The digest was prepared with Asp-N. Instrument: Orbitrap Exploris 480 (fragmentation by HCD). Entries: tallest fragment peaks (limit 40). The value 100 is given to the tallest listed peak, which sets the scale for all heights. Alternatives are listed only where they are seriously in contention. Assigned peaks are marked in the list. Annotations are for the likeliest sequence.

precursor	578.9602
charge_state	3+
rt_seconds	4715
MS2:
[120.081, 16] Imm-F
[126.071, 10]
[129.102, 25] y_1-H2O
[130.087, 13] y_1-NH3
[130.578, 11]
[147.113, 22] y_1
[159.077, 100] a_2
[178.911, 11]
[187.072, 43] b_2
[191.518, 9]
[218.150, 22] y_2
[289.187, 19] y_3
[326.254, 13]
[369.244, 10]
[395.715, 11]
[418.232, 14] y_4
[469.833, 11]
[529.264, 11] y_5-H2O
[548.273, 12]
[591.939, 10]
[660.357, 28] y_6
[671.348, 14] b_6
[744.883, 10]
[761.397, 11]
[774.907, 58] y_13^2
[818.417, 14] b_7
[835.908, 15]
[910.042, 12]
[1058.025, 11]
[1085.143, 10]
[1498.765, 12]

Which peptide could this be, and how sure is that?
{"DASLRQFEQLEEAAK": "secure"}

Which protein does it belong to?
Kinesin-like protein KIF20B isoform X1 (LOC113499871, A0A7E5W7P1), residues 1017 to 1031.